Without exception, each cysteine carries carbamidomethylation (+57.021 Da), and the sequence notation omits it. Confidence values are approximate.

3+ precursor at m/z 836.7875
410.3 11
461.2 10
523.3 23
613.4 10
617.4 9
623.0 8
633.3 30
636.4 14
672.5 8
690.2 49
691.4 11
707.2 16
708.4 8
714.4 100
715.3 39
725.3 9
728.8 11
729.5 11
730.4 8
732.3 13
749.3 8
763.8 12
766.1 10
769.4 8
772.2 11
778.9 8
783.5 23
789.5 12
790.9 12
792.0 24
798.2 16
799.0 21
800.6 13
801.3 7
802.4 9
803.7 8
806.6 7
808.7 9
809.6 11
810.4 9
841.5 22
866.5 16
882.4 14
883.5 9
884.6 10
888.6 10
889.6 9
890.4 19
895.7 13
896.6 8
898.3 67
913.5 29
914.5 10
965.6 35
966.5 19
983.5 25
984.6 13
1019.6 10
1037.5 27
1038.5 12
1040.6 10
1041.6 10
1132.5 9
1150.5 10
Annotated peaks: 617.4 (y_7), 714.4 (y_8 +P), 983.5 (y_11 +GVL), 800.6 (b_9), 913.5 (b_10 +L), 707.2 (b_14++), 792.0 (b_16++ +LG), 841.5 (b_17++ +V), 898.3 (b_18++ +L), 725.3 (b_8-H2O), 715.3 (y_8 M+1), 914.5 (b_10 M+1), 984.6 (y_11 M+1)
First choice: LLASDGSVGLPECLLGVLPGAGGTVR
How sure: about even, 60%
Measured neutral mass: 2507.341 Da

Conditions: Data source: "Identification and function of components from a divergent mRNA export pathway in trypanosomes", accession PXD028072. The material is from Trypanosoma cruzi Dm28c. Recorded for this sample: strain: Dm28c; treatment: pull-down bait TcSub2. Enzymatic digestion was performed using trypsin. Measured on LTQ Orbitrap XL ETD. Fragment tolerance: 0.5 m/z.